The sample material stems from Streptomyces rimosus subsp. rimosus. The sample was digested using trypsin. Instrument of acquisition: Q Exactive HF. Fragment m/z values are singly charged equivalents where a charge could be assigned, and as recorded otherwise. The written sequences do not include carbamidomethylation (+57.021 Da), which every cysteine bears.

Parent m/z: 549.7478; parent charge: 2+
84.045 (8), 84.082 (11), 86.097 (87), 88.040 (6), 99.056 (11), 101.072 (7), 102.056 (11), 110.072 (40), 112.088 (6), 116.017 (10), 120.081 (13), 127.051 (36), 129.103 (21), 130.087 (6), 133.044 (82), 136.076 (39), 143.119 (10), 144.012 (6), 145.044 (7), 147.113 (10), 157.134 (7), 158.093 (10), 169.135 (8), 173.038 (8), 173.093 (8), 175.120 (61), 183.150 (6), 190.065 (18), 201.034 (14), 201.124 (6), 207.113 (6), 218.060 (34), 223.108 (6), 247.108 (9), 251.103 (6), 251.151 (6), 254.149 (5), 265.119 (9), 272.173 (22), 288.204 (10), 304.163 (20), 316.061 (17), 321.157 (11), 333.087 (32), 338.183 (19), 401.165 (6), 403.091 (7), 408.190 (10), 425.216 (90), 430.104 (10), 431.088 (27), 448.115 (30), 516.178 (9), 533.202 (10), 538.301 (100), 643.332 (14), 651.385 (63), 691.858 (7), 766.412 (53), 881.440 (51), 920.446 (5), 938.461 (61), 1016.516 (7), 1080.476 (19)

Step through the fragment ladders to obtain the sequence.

Neutral precursor mass: 1097.481 Da, from m/z 549.7478 at charge 2+.

Start at 19.018 (water plus a proton) and follow the y series from the C-terminus:
y1 175.120: +156.102 = R
y2 338.183: +163.063 = Y
y3 425.216: +87.033 = S
y4 538.301: +113.085 = L/I
y5 651.385: +113.084 = L/I
y6 766.412: +115.027 = D
y7 881.440: +115.028 = D
y8 938.461: +57.021 = G
Subtract the last y ion from the whole peptide (MH+): 160.03 = C(+57.02)

Start at 1.007 (a proton) and follow the b series from the N-terminus:
b2 218.060: +217.053 = a gap that could be C(+57.02) + G
b3 333.087: +115.027 = D
b4 448.115: +115.028 = D

The assignment is CGDDLLSYR, and calculation gives its mass as 1097.481 Da. These steps cannot tell L from I.

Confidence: 99%
Identified fragments: Imm-L/I 86.097, Imm-D 88.040, Imm-R-17 112.088, a(1) 133.044, Imm-Y 136.076, y(1)-17 158.093, y(1) 175.120, a(2) 190.065, LS internal 201.124, b(2) 218.060, SY-28 internal 223.108, SY internal 251.103, y(2)-17 321.157, b(3) 333.087, y(2) 338.183, GDDL internal 401.165, y(3)-17 408.190, y(3) 425.216, b(4)-18 430.104, b(4) 448.115, y(4) 538.301, y(5) 651.385, y(6) 766.412, y(7) 881.440, y(8)-18 920.446, y(8) 938.461